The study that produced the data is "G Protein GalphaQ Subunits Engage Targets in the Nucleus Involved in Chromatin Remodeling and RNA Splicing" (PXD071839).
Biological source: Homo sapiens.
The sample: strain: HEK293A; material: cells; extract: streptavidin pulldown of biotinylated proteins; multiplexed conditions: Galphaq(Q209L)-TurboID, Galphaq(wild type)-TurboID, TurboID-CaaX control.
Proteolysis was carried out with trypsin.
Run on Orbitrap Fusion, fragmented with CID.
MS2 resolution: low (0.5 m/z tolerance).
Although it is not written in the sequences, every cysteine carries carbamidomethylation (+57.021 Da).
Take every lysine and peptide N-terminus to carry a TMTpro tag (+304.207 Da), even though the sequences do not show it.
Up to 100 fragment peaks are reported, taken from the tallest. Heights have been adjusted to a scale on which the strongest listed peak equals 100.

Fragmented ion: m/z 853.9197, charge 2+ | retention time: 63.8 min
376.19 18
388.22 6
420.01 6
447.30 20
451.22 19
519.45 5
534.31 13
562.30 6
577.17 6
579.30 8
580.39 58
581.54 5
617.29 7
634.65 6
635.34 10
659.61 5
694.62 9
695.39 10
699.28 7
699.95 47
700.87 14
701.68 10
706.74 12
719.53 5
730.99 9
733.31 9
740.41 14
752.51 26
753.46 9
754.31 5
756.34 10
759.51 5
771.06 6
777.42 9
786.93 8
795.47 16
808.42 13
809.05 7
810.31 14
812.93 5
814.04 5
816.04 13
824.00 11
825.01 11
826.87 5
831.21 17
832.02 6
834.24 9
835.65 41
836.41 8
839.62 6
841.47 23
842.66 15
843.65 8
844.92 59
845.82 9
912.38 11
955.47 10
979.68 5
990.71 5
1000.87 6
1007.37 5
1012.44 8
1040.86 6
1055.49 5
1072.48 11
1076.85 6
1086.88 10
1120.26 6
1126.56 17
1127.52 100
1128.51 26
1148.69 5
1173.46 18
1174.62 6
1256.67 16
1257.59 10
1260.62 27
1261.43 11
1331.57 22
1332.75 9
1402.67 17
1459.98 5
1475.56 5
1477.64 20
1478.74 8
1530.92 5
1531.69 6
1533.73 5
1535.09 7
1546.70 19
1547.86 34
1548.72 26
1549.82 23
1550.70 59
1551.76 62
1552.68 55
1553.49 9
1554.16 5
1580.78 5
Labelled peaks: {"1127.52": "b8", "844.92": "p-H2O²⁺", "580.39": "y2", "1260.62": "y8", "752.51": "y4", "1128.51": "b8 iso1", "1331.57": "y9", "447.30": "b2", "451.22": "y1", "376.19": "b1", "1173.46": "y7", "1256.67": "b9", "795.47": "b5", "534.31": "b3", "912.38": "y5", "1072.48": "y6", "1261.43": "y8 iso1", "955.47": "b6", "1257.59": "b9 iso1", "695.39": "y3", "635.34": "b4", "753.46": "y4 iso1", "1332.75": "y9 iso1", "777.42": "b5-H2O", "1012.44": "b7", "617.29": "b4-H2O", "1174.62": "y7 iso1", "562.30": "y2-H2O", "581.54": "y2 iso1", "1055.49": "y6-NH3"}
Proposed peptide: AASTCCGDEK - 99%
Mods: only the fixed ones
Chemical formula: C56[13C]14H117N15[15N]4O25S2
Monoisotopic mass: 1705.8261 Da
Error: -0.7 ppm
Explained intensity: 39%
Cleavages seen: 9 of 9
Protein match: Protein transport protein Sec16A (SEC16A, O15027)
Position in protein: 1688-1697
Taxon: Homo sapiens
Observed mass: 1705.825 Da
Cleavage: one end was not made by the enzyme
Residues whose order the peaks leave open: none